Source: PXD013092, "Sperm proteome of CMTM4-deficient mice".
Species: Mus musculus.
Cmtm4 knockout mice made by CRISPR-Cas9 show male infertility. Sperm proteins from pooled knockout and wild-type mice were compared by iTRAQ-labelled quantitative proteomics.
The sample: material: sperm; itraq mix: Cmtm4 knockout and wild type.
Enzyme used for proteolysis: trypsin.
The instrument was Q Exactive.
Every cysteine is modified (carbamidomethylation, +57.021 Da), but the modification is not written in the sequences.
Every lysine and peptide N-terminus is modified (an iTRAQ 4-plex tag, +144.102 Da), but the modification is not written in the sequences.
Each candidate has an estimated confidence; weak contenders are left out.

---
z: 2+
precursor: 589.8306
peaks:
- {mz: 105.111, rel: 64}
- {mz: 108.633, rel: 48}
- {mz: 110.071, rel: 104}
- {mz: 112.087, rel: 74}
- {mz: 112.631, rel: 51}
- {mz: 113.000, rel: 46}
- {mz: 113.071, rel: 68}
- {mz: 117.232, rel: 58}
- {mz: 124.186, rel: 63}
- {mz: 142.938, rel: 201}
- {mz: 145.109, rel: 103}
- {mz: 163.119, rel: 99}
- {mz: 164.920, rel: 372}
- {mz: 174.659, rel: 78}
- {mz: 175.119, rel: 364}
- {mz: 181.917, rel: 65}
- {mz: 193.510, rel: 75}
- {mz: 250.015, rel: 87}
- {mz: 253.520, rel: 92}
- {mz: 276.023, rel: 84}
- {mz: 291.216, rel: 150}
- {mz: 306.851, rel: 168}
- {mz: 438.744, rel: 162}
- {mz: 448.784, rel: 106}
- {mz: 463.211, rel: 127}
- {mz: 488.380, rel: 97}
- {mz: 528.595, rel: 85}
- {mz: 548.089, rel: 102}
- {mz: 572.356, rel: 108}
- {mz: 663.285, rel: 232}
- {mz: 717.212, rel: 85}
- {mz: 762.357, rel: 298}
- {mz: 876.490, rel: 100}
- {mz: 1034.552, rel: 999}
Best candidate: KVAECQR [very likely, 95%]
Elemental formula: C43[13C]6H87N15[15N]2O14S | Monoisotopic mass: 1177.6481 Da | Cleavages seen: 5 of 6 | Source protein: Hsp90 co-chaperone Cdc37 (Cdc37, Q61081) | Organism: Mus musculus | Residues whose order the peaks leave open: A3-E4
Fragment annotation:
Imm-R-NH3	112.09
whole tag	145.11
y1	175.12
b5++	438.74
y3	463.21
a2	488.38
y5	663.29
y6	762.36
b5	876.49